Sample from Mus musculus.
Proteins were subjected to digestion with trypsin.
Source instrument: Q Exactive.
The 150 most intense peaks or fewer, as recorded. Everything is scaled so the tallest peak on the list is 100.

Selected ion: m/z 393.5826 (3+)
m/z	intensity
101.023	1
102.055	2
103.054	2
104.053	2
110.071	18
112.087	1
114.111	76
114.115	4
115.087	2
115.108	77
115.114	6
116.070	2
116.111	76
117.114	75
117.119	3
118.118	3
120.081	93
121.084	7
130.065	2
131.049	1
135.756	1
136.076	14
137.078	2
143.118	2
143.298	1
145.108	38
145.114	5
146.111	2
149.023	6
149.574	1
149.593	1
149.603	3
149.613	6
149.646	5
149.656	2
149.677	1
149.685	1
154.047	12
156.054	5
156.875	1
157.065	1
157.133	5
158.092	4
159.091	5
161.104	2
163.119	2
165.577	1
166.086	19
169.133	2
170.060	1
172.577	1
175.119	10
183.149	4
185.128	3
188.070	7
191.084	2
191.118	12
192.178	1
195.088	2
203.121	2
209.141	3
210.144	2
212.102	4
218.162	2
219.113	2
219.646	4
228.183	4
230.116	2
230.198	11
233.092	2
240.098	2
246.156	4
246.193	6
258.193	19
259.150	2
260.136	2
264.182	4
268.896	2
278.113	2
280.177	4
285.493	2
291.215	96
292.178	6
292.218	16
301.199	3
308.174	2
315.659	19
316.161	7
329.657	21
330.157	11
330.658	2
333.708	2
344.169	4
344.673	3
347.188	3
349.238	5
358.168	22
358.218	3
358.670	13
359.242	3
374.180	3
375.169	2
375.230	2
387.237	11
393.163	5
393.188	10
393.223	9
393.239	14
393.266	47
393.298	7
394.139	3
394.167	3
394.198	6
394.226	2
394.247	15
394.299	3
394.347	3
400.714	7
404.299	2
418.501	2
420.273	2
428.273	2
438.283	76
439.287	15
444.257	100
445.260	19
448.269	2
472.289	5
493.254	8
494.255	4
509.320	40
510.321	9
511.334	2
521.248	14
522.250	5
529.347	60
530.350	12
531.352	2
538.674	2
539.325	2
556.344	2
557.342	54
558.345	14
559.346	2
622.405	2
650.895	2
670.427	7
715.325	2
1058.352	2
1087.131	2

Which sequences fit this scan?
(+144.10)-LEGLLAFK(+144.10)
Match confidence: firm

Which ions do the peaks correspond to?
444.257 -> b3; 291.215 -> y1; 120.081 -> immonium F; 115.108 -> tag reporter; 114.111 -> tag reporter; 116.111 -> tag reporter; 438.283 -> y2; 117.114 -> tag reporter; 529.347 -> a4; 557.342 -> b4; 509.320 -> y3; 145.108 -> cleaved tag; 258.193 -> b1; 445.260 -> b3 isotope; 292.218 -> y1 isotope; 439.287 -> y2 isotope; 558.345 -> b4 isotope; 191.118 -> internal-AF-CO; 530.350 -> a4 isotope; 230.198 -> a1; 387.237 -> b2; 510.321 -> y3 isotope; 121.084 -> immonium F isotope; 670.427 -> b5; 115.114 -> tag reporter; 157.133 -> internal-LA-CO; 114.115 -> tag reporter; 219.646 -> y2++; 117.119 -> tag reporter; 359.242 -> a2; 118.118 -> tag reporter isotope; 185.128 -> internal-LA; 420.273 -> y2-H2O; 219.113 -> internal-AF; 146.111 -> cleaved tag isotope; 559.346 -> b4 2nd isotope; 531.352 -> a4 2nd isotope; 622.405 -> y4; 102.055 -> immonium E

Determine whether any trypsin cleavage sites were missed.
The peptide contains none.